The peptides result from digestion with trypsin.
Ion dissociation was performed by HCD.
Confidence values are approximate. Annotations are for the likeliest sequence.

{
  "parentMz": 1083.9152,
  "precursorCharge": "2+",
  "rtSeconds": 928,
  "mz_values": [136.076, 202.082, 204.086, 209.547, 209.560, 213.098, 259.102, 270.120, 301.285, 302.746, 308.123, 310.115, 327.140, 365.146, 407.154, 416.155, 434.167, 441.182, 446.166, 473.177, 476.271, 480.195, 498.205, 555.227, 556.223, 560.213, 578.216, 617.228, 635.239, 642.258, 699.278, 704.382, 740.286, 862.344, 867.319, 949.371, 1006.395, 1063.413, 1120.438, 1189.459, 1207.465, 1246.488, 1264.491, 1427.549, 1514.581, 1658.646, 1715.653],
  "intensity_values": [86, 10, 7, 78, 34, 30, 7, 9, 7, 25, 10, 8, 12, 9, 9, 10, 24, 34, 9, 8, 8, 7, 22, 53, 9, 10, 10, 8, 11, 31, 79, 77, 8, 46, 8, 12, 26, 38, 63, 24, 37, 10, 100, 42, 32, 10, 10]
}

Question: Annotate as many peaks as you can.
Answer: {"213.10": "y2", "270.12": "y3", "327.14": "y4", "441.18": "y6", "498.21": "y7", "555.23": "y8", "642.26": "y9", "699.28": "y10", "862.34": "y11", "949.37": "y12", "1006.40": "y13", "1063.41": "y14", "1120.44": "y15", "1207.47": "y16", "1264.49": "y17", "1427.55": "y18", "1514.58": "y19", "1658.65": "y21", "1715.65": "y22", "308.12": "b3", "365.15": "b4", "740.29": "b9", "1189.46": "y16-H2O", "1246.49": "y17-H2O", "434.17": "b5-H2O", "635.24": "b8-H2O", "202.08": "internal GSG", "259.10": "internal GSGG", "136.08": "immonium Y"}

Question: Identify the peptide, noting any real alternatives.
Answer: GSYGSGGSSYGSGGGSYGSGGGGGGHG
Est. probability: 99%
Alternative assignments: -

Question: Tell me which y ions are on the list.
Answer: y2, y3, y4, y6, y7, y8, y9, y10, y11, y12, y13, y14, y15, y16, y17, y18, y19, y21 and y22.

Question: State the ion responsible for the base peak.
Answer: The annotation at m/z 1264.491 is y17, which stands for the last 17 residues (GSGGGSYGSGGGGGGHG), charge 1+.

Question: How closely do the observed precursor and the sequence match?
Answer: m/z calculated: 1083.9208. Resulting error: -5.2 ppm.

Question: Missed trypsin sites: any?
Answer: None.